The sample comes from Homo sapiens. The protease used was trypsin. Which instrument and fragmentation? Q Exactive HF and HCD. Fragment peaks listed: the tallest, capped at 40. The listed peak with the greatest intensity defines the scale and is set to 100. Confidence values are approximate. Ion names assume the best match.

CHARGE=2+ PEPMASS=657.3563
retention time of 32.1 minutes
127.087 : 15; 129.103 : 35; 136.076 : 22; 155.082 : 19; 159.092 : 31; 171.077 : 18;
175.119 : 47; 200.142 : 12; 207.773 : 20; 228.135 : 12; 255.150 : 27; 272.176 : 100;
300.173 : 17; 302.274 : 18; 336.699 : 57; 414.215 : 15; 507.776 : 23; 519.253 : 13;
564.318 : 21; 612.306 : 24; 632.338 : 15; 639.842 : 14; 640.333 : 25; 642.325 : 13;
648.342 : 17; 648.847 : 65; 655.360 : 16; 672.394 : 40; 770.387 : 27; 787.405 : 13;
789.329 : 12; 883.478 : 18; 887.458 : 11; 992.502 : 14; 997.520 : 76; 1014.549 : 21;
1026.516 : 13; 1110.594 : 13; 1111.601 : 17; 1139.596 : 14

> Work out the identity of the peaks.
175.119 = y1; 672.394 = y5; 336.699 = y5++; 1014.549 = y8; 507.776 = y8++; 564.318 = y9++; 300.173 = b2; 414.215 = b3; 642.325 = b5; 1026.516 = b8; 1139.596 = b9; 655.360 = y5-NH3; 770.387 = y6-NH3; 883.478 = y7-NH3; 997.520 = y8-NH3; 1110.594 = y9-NH3; 272.176 = a2; 1111.601 = a9; 648.847 = precursor-NH3++; 228.135 = internal IN; 159.092 = immonium W

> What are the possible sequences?
WINLDNNRIR
Certainty: 99%

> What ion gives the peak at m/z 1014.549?
The peak at m/z 1014.549 is y8: the last 8 residues (NLDNNRIR), charge 1+.

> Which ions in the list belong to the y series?
y1, y5, y8 and y9.

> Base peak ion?
The peak at m/z 272.176 comes from a2, that is, the first 2 residues (WI), charge 1+, minus CO.